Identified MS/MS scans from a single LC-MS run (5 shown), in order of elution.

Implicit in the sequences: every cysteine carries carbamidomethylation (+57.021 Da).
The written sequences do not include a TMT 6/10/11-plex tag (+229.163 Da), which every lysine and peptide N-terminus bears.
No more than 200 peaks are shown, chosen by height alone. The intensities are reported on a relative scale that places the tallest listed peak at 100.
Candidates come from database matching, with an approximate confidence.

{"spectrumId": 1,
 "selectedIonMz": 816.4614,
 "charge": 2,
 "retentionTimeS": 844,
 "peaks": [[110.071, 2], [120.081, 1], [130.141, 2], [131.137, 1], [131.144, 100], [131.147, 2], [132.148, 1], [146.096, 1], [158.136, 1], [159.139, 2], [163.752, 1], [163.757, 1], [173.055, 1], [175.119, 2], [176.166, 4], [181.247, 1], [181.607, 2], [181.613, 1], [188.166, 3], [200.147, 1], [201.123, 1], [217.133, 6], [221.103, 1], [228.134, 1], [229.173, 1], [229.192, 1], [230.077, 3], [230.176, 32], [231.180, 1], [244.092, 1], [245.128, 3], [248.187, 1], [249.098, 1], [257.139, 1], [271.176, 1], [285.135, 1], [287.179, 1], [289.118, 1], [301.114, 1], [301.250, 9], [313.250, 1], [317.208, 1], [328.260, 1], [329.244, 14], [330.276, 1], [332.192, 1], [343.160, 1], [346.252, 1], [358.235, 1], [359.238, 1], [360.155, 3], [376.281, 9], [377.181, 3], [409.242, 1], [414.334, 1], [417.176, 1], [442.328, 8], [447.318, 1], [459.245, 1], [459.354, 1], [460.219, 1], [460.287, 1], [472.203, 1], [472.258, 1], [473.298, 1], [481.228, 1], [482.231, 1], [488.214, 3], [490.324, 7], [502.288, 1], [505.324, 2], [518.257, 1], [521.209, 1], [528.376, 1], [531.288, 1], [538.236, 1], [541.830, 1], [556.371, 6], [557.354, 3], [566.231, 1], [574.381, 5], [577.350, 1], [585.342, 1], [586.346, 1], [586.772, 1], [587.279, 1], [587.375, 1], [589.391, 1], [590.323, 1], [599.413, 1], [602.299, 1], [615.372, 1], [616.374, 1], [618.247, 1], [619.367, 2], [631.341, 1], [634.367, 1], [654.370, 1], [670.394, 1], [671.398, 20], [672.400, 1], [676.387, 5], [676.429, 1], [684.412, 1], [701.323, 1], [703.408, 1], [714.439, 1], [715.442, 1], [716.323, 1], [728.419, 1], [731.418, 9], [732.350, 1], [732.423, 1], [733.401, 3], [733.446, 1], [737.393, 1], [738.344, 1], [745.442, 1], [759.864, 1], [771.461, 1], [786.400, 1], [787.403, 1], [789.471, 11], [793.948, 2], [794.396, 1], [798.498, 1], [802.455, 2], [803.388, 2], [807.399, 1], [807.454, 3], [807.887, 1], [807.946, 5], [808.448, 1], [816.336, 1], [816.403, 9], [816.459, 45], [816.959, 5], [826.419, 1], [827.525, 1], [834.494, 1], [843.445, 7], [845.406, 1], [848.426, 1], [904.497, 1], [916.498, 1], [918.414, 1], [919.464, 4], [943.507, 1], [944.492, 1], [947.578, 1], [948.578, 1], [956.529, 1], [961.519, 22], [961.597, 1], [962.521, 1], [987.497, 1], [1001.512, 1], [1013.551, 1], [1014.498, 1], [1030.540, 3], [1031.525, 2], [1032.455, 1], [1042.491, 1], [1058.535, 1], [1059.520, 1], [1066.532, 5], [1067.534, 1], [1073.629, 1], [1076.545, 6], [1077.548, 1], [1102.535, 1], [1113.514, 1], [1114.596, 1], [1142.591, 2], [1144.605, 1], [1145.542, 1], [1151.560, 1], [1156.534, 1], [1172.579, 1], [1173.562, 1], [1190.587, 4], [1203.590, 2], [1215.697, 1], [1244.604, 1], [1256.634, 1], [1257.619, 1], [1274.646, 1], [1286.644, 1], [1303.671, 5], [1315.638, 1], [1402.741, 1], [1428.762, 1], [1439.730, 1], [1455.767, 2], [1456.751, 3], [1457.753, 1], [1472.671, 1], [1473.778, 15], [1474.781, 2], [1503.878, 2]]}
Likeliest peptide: VLNN(deam)GDLGENK
Certainty: 99%
Calculated mass: 1630.8932 Da
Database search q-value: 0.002
Species: Escherichia coli
Residues whose order the peaks leave open: none
Ion assignments:
- tag reporter, 130.141
- tag reporter, 131.137
- tag reporter, 131.144
- tag reporter, 131.147
- tag reporter M+1, 132.148
- int(N(deam)G), 173.055
- int(LN), 228.134
- int(NN(deam)), 230.077
- int(EN), 244.092
- int(GEN), 301.114
- a1, 301.250
- b1, 329.244
- int(LNN(deam)), 343.160
- y1, 376.281
- a2, 414.334
- b2, 442.328
- y7-H2O^2, 472.258
- y2-NH3, 473.298
- y2, 490.324
- a3, 528.376
- b3, 556.371
- y9-NH3^2, 587.279
- y3, 619.367
- b4-NH3, 654.370
- b4, 671.398
- b4 M+1, 672.400
- y4, 676.387
- b5, 728.419
- y5-H2O, 771.461
- y5, 789.471
- p-H2O^2, 807.454
- p-NH3^2, 807.946
- p-NH3^2 M+1, 808.448
- p^2, 816.459
- p^2 M+1, 816.959
- b6-NH3, 826.419
- b6, 843.445
- y6, 904.497
- y7-H2O, 943.507
- y7-NH3, 944.492
- b7, 956.529
- y7, 961.519
- y7 M+1, 962.521
- b8, 1013.551
- y8-H2O, 1058.535
- y8-NH3, 1059.520
- y8, 1076.545
- y8 M+1, 1077.548
- a9, 1114.596
- b9, 1142.591
- y9-H2O, 1172.579
- y9-NH3, 1173.562
- y9, 1190.587
- b10, 1256.634
- y10-NH3, 1286.644
- y10, 1303.671

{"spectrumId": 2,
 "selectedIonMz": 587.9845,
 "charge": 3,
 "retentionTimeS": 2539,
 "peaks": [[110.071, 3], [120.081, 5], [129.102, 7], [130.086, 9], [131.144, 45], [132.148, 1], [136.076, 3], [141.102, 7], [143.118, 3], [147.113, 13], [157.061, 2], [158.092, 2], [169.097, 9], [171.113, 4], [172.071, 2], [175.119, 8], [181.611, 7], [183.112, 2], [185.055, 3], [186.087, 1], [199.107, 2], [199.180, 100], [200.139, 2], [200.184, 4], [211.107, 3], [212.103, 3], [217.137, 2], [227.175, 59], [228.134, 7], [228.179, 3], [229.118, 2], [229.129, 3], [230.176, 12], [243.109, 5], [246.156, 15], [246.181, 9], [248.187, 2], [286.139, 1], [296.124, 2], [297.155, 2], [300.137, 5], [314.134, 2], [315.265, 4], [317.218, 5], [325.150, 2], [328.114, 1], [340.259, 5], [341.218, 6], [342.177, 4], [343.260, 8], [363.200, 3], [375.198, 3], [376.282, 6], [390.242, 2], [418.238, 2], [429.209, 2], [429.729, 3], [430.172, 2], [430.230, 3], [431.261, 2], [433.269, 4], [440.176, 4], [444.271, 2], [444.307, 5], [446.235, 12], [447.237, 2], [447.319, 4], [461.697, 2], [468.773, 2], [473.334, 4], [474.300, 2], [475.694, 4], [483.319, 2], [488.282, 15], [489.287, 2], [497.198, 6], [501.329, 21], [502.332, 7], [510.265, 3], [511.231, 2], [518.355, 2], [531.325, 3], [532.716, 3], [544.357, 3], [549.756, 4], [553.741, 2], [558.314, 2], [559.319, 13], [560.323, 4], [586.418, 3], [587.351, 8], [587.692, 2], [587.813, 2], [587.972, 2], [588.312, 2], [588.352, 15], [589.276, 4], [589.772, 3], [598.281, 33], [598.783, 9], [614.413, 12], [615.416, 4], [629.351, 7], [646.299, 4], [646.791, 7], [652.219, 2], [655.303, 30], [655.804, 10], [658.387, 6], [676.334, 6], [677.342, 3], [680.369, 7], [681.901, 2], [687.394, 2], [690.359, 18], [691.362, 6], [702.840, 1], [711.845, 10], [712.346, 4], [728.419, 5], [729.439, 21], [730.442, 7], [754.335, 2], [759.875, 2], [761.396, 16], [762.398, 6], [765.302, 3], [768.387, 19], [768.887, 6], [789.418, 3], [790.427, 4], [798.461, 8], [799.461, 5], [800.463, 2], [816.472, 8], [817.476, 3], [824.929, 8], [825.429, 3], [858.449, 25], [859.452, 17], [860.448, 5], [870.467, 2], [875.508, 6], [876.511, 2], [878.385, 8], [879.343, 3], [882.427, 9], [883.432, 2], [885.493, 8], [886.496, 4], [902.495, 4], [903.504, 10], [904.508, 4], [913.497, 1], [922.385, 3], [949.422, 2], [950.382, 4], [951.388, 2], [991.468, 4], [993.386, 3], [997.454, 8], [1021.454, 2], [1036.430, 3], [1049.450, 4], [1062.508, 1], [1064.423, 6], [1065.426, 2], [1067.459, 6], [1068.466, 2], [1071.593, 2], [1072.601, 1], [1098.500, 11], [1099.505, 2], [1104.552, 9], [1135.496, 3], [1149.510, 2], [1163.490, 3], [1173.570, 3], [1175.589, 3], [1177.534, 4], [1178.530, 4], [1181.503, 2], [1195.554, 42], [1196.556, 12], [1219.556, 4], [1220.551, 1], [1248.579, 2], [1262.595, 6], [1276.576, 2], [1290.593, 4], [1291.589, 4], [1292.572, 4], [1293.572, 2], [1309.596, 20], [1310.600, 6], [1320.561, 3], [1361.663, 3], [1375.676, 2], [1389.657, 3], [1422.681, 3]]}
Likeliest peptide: ITGIDSSPAMIAEAR picked at isotope +1
Certainty: 90%
Calculated mass: 1759.9341 Da
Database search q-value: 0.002
Species: Escherichia coli
Residues whose order the peaks leave open: I1-I4
Ion assignments:
- tag reporter, 131.144
- tag reporter M+1, 132.148
- y1-NH3, 158.092
- y1, 175.119
- y2-NH3, 229.129
- y2, 246.156
- int(GID), 286.139
- int(PAM), 300.137
- y3, 375.198
- y4-NH3, 429.209
- y8^2, 429.729
- y8^2 M+1, 430.230
- y4, 446.235
- y4 M+1, 447.237
- y5, 559.319
- y5 M+1, 560.323
- b4, 614.413
- b4 M+1, 615.416
- y6, 690.359
- y6 M+1, 691.362
- b5, 729.439
- b5 M+1, 730.442
- y7, 761.396
- y7 M+1, 762.398
- b6-H2O, 798.461
- b6-H2O M+1, 799.461
- b6-H2O M+2, 800.463
- b6, 816.472
- b6 M+1, 817.476
- y8, 858.449
- y8 M+1, 859.452
- y8 M+2, 860.448
- a7, 875.508
- a7 M+1, 876.511
- b7-H2O, 885.493
- b7-H2O M+1, 886.496
- b7, 903.504
- b7 M+1, 904.508
- b9, 1071.593
- b9 M+1, 1072.601

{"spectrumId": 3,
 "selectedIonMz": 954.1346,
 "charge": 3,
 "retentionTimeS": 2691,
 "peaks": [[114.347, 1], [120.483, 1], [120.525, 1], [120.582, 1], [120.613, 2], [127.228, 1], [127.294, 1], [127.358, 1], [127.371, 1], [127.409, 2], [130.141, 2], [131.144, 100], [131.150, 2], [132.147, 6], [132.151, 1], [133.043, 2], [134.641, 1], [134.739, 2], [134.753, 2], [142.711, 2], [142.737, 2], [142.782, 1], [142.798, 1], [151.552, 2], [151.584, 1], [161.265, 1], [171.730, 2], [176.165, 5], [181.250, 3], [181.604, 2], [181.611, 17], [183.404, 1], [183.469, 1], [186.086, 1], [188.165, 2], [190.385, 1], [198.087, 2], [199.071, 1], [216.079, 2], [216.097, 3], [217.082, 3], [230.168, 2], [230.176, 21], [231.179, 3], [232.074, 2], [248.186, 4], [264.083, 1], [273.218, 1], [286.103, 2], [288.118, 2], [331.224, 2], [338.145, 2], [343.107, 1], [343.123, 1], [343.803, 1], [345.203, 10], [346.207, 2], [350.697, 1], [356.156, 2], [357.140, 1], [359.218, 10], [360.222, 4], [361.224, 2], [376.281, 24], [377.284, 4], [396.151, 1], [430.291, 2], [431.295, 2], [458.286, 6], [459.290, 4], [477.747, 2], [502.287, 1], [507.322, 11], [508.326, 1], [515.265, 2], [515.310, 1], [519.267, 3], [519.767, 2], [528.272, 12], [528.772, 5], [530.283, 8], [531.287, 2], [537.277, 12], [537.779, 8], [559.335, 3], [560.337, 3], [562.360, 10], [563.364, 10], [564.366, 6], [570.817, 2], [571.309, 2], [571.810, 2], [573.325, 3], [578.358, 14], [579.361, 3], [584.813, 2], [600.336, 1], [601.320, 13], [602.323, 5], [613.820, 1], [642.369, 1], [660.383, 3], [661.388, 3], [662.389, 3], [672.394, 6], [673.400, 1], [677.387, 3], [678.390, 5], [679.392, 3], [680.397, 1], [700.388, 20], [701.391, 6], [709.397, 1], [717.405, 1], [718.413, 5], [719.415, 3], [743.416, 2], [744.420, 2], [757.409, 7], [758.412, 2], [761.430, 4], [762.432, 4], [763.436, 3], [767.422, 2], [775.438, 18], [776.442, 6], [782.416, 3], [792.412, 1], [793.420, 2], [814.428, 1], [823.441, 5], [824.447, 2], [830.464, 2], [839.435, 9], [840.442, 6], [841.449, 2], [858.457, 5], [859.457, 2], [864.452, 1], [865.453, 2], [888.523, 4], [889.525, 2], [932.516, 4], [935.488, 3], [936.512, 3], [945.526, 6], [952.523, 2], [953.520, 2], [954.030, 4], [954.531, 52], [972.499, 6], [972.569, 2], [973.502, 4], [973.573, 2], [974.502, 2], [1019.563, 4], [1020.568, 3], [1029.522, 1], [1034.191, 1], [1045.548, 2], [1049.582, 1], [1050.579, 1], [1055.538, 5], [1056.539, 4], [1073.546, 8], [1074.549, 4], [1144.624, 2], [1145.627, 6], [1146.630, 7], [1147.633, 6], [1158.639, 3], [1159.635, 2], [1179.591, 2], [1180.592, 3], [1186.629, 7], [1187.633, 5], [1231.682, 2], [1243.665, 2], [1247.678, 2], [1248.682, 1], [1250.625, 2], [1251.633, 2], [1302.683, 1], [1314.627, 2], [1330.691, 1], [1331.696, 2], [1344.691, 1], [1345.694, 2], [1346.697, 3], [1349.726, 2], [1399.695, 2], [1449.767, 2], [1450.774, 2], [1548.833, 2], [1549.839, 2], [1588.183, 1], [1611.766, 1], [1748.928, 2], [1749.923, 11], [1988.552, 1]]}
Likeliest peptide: N(deam)GQAVGTNTIGSSEACMLGGM(ox)AMK
Certainty: 98%
Calculated mass: 2859.3641 Da
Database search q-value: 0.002
Residues whose order the peaks leave open: G2-Q3, S13-E14, A15-M17, G20-M21
Ion assignments:
- tag reporter, 130.141
- tag reporter, 131.144
- tag reporter, 131.150
- tag reporter M+1, 132.147
- immonium C(cam), 133.043
- b1, 345.203
- b1 M+1, 346.207
- y1, 376.281
- y1 M+1, 377.284
- a3, 502.287
- y2, 507.322
- y2 M+1, 508.326
- b3, 530.283
- b3 M+1, 531.287
- a4, 573.325
- y3, 578.358
- y3 M+1, 579.361
- b4, 601.320
- b4 M+1, 602.323
- a5, 672.394
- a5 M+1, 673.400
- b5, 700.388
- b5 M+1, 701.391
- y5-CH4SO, 718.413
- y5-CH4SO M+1, 719.415
- b6, 757.409
- b6 M+1, 758.412
- y6-CH4SO, 775.438
- y6-CH4SO M+1, 776.442
- y5, 782.416
- a7, 830.464
- y6, 839.435
- y6 M+1, 840.442
- y6 M+2, 841.449
- b7, 858.457
- b7 M+1, 859.457
- y7-CH4SO, 888.523
- y7-CH4SO M+1, 889.525
- y7-NH3, 935.488
- y7, 952.523
- y7 M+1, 953.520
- b8, 972.499
- b8 M+1, 973.502
- b8 M+2, 974.502
- y8-CH4SO, 1019.563
- y8-CH4SO M+1, 1020.568
- a9, 1045.548
- b9-H2O, 1055.538
- b9-H2O M+1, 1056.539
- b9, 1073.546
- b9 M+1, 1074.549
- a10, 1158.639
- a10 M+1, 1159.635
- y9-CH4SO, 1179.591
- y9-CH4SO M+1, 1180.592
- b10, 1186.629
- b10 M+1, 1187.633
- b11, 1243.665
- y10, 1314.627
- b12, 1330.691
- b12 M+1, 1331.696
- b13-H2O, 1399.695

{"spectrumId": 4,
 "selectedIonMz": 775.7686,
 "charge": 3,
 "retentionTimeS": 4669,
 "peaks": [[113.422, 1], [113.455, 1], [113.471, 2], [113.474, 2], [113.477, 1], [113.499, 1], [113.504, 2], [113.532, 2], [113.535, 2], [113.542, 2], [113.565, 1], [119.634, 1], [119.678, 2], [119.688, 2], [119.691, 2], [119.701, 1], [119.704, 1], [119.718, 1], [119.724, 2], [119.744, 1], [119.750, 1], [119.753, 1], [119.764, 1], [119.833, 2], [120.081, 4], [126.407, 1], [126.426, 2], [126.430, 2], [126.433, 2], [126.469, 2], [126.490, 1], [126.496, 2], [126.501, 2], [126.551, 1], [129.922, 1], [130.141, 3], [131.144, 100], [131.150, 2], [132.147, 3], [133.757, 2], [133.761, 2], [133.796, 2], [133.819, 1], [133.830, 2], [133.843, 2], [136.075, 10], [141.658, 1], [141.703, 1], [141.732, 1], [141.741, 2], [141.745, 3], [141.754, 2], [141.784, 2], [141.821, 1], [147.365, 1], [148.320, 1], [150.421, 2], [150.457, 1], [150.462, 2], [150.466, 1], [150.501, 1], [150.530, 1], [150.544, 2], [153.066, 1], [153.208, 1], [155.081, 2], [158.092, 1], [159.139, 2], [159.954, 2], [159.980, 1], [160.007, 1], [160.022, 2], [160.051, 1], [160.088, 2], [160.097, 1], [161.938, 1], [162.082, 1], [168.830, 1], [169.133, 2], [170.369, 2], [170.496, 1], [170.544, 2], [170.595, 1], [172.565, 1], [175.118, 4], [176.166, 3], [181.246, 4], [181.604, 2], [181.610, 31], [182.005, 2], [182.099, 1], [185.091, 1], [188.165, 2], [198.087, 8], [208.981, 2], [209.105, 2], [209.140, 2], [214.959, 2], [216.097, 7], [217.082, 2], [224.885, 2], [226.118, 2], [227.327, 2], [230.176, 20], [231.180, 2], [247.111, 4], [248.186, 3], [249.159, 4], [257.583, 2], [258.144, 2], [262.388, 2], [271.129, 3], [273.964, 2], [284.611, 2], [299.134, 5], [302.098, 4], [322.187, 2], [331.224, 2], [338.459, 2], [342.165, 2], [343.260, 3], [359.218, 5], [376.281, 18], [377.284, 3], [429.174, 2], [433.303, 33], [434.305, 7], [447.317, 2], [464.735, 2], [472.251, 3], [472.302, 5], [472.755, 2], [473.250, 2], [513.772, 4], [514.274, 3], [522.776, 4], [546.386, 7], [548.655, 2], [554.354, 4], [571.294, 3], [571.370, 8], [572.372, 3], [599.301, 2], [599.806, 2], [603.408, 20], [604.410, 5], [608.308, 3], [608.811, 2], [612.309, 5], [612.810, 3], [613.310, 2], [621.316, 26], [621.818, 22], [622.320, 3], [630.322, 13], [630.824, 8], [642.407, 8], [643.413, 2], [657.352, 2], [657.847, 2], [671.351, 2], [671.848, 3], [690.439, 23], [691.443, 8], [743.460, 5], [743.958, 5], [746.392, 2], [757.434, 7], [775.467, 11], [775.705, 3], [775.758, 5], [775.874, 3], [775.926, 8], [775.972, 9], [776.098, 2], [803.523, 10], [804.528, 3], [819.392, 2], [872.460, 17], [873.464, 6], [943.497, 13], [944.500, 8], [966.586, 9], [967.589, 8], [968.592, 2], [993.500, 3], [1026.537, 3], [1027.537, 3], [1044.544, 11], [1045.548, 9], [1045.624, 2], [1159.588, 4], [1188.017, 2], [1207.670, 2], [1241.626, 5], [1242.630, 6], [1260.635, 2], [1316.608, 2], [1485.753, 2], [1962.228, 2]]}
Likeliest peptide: ELVADDATNTVYISGIGK picked at isotope +1
Certainty: 98%
Calculated mass: 2323.2677 Da
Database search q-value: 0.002
Species: Escherichia coli
Residues whose order the peaks leave open: N9-V11
Ion assignments:
- tag reporter, 130.141
- tag reporter, 131.144
- tag reporter, 131.150
- tag reporter M+1, 132.147
- immonium Y, 136.075
- int(TN), 216.097
- int(ISG), 258.144
- a1, 331.224
- b1, 359.218
- y1, 376.281
- y1 M+1, 377.284
- y2, 433.303
- y2 M+1, 434.305
- b2, 472.302
- y3, 546.386
- b3, 571.370
- b3 M+1, 572.372
- y4, 603.408
- y4 M+1, 604.410
- b4, 642.407
- b4 M+1, 643.413
- y5, 690.439
- y5 M+1, 691.443
- b5, 757.434
- y6, 803.523
- y6 M+1, 804.528
- b6, 872.460
- b6 M+1, 873.464
- b7, 943.497
- b7 M+1, 944.500
- y7, 966.586
- y7 M+1, 967.589
- y7 M+2, 968.592
- b8-H2O, 1026.537
- b8-H2O M+1, 1027.537
- b8, 1044.544
- b8 M+1, 1045.548
- b10-H2O, 1241.626
- b10-NH3, 1242.630

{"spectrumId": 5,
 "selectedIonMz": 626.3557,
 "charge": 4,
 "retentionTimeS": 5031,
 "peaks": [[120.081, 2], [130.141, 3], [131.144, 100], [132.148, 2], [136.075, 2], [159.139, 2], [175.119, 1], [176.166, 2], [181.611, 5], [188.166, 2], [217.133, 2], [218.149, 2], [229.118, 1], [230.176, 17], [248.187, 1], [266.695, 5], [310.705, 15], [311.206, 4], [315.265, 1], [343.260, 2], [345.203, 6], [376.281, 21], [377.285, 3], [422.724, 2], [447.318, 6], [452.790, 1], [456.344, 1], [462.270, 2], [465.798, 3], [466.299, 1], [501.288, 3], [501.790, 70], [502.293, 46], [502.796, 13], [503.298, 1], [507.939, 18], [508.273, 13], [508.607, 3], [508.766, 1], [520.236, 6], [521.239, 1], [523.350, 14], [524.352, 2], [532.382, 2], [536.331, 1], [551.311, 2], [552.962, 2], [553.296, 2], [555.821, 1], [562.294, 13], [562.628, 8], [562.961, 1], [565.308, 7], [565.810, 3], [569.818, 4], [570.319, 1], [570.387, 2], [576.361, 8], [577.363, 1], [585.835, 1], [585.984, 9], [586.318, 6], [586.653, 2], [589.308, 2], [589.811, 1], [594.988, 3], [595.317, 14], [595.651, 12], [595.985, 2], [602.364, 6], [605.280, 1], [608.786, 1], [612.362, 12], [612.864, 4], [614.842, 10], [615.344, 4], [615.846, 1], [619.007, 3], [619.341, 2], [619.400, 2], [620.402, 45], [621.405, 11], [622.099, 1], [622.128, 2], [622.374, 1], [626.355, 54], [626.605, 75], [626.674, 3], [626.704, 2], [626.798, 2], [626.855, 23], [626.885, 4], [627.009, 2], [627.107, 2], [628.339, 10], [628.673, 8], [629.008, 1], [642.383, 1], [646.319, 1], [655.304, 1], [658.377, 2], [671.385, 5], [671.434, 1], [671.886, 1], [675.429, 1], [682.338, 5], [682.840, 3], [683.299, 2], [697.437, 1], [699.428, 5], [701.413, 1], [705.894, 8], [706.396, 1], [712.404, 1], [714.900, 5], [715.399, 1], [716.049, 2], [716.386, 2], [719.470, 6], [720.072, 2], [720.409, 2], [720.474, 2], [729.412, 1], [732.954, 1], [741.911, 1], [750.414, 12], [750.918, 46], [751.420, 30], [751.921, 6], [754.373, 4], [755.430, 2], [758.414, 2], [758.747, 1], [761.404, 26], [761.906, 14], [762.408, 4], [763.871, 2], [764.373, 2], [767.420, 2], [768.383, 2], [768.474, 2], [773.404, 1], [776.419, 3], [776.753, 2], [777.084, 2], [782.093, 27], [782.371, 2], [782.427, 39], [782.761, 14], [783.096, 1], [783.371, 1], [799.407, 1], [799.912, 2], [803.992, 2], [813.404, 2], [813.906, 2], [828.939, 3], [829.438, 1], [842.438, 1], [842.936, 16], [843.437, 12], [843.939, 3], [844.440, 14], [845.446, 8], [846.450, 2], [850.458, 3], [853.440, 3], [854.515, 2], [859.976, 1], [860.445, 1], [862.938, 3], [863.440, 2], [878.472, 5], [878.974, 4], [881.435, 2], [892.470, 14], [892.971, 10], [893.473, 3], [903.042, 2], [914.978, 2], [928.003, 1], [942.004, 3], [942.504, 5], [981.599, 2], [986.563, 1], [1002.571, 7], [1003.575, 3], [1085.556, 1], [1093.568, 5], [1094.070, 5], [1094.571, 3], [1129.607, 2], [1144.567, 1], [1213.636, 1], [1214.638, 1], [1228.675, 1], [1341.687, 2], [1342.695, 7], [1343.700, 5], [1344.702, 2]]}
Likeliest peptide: DQGKDPATLDYVVPFK + a sodium ion in place of a proton (+21.982 Da) (site open)
Certainty: 90%
Species: Escherichia coli
Ion assignments:
- immonium F, 120.081
- tag reporter, 130.141
- tag reporter, 131.144
- tag reporter M+1, 132.148
- immonium Y, 136.075
- y3^2, 310.705
- y3^2 M+1, 311.206
- b1, 345.203
- y1, 376.281
- y1 M+1, 377.285
- b5^2, 501.790
- b5^2 M+1, 502.293
- b5^2 M+2, 502.796
- b5^2 M+3, 503.298
- y2, 523.350
- y2 M+1, 524.352
- b7^2, 585.835
- y3, 620.402
- y3 M+1, 621.405
- p-NH3^4, 622.099
- p^4, 626.355
- p^4 M+1, 626.605
- y13^3, 658.377
- y4, 719.470
- y15^3, 720.072
- y15^3 M+1, 720.409
- y4 M+1, 720.474
- y11-H2O^2, 741.911
- y11^2, 750.918
- y11^2 M+1, 751.420
- y11^2 M+2, 751.921
- b10^2, 761.404
- b10^2 M+1, 761.906
- b10^2 M+2, 762.408
- y12-NH3^2, 799.912
- b11^2, 842.936
- b11^2 M+1, 843.437
- b11^2 M+2, 843.939
- b12^2, 892.470
- b12^2 M+1, 892.971
- b12^2 M+2, 893.473
- b13^2, 942.004
- b13^2 M+1, 942.504
- y6, 981.599
- b5, 1002.571
- b5 M+1, 1003.575

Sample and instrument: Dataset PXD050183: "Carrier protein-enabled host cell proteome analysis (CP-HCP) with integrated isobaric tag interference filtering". Sample: Escherichia coli. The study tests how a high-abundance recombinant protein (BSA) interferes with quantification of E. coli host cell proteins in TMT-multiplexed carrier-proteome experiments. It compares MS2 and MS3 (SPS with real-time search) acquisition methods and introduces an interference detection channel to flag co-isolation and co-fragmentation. Sample conditions: strain: DH5-alpha; material: cell lysate digest; medium: LB broth. Enzyme: trypsin. Data were collected with HCD fragmentation on Orbitrap Fusion.